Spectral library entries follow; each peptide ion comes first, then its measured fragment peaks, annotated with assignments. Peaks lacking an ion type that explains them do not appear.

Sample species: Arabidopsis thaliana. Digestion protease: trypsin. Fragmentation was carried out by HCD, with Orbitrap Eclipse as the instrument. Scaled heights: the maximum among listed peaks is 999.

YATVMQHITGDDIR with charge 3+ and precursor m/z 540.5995
136.075	999	Y immonium
173.128	153	internal TV-28
175.119	196	y1
201.123	126	internal TV
207.113	527	a2
235.107	286	b2
288.203	810	y2
397.167	93	internal MQH
463.742	113	y8^2
593.288	126	y10^2
593.792	140	y10^2 iso1
676.326	402	y6
693.344	219	y12^2
789.407	203	y7
926.465	231	y8
Probability: 99%

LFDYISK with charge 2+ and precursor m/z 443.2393
84.080	37	K-17 immonium
86.096	999	L/I immonium
120.080	412	F immonium
129.102	81	y1-18
130.085	27	y1-17
136.075	147	Y immonium
147.112	62	y1
173.128	31	internal IS-28
201.123	26	internal IS
216.134	48	y2-18
233.164	258	a2
234.144	258	y2
251.103	41	internal DY-28
261.159	21	b2
263.103	49	internal FD
279.097	107	internal DY
347.229	81	y3
376.186	22	b3
392.181	24	internal DYI
426.166	141	internal FDY
510.293	81	y4
625.318	218	y5
772.386	162	y6
Probability: 99%

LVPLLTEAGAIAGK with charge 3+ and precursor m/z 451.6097
102.055	150	E immonium
129.065	50	internal AG
129.102	157	y1-18
130.086	41	y1-17
147.113	126	y1
183.149	711	internal PL-28
185.165	999	a2
186.124	44	y2-18
194.632	37	y4^2
200.103	49	internal AGA
203.103	52	internal TE-28
204.134	402	y2
211.144	779	internal PL
213.160	354	b2
231.098	61	internal TE
242.150	122	internal GAI
275.172	691	y3
310.214	146	b3
313.188	90	internal AGAI
324.229	331	internal PLL
388.257	381	y4
423.297	43	b4
425.278	108	internal PLLT
459.294	188	y5
513.310	33	y11-18^2
516.317	707	y6
536.390	53	b5
554.321	147	internal PLLTE
561.833	35	y12-18^2
587.355	420	y7
619.421	50	b6-18
625.360	35	internal PLLTEA
698.387	43	y8-18
716.401	169	y8
817.452	251	y9
912.522	50	y10-18
930.535	279	y10
1043.620	45	y11
Probability: 99%

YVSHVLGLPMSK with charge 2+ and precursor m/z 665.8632
110.071	213	H immonium
129.102	242	y1-18
136.075	404	Y immonium
147.112	182	y1
216.135	158	y2-18
234.144	585	y2
235.144	510	a2
324.165	335	internal VSH
459.236	173	a4
462.237	999	y4
487.229	232	b4
491.283	206	y9^2
534.796	290	y10^2
558.306	179	a5
586.298	245	b5
632.348	380	y6
745.428	570	y7
756.407	180	b7
844.495	370	y8
869.489	326	b8
1068.594	241	y10
Probability: 99%